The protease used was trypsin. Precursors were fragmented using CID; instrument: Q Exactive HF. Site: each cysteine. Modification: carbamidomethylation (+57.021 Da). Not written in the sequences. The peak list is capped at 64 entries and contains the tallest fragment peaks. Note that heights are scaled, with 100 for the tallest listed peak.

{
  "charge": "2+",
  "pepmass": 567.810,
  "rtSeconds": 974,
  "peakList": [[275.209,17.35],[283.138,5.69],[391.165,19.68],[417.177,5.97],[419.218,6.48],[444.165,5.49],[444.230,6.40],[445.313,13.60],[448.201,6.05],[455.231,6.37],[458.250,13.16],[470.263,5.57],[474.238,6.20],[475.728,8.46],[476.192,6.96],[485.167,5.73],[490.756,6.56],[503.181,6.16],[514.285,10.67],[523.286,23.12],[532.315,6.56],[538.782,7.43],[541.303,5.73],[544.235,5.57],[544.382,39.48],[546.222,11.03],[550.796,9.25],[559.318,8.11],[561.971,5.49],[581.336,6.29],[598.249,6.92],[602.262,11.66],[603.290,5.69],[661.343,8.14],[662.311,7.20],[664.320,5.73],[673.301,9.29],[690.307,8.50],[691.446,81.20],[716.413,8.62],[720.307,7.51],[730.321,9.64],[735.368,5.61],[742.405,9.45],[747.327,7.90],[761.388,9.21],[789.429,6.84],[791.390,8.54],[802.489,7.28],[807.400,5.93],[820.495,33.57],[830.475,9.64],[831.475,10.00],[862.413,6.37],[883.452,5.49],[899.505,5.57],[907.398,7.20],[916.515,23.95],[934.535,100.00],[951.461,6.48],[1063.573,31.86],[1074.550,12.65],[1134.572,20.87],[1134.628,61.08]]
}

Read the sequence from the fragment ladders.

The neutral mass calculated from the precursor m/z 567.810 and charge 2+ is 1133.605 Da.

With water plus a proton (19.018) as the starting point, the y ladder from the C-terminus reads:
y2 275.209: +256.191 = perhaps K + K
y4 445.313: +170.104 = a gap that may be A + V, or G + L/I (this step gives no order)
y5 544.382: +99.069 = V
y6 691.446: +147.064 = F
y7 820.495: +129.049 = E
y8 934.535: +114.040 = N
y9 1063.573: +129.038 = E
How far from the last y ion to MH+? 71.04 = A

b series, reading in from the N-terminus, initial value a proton (1.007):
b 444.165: +443.158 = a gap (residues unknown)
b 690.307: +246.142 = a gap that may be F + V (this step gives no order)
b 747.327: +57.020 = G
Between the last b ion and the whole peptide (MH+ - H2O): 369.28 = a gap (residues unknown)

Across the two ladders, b 747.327 to the complement of y 275.209: 113.08 = L/I

Result: AENEFVGL<256.191>, incomplete where a mass is shown. L is written for L/I.

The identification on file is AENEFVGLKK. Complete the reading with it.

KK accounts for the 256.191 gap (calc. 256.190).
The whole peptide comes to 1133.608 Da, against 1133.605 measured.

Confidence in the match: 99%
Ions assigned: 275.209 -> y2 | 444.165 -> b4 | 445.313 -> y4 | 523.286 -> y9-H2O²⁺ | 544.382 -> y5 | 662.311 -> a6 | 690.307 -> b6 | 691.446 -> y6 | 747.327 -> b7 | 802.489 -> y7-H2O | 820.495 -> y7 | 916.515 -> y8-H2O | 934.535 -> y8 | 1063.573 -> y9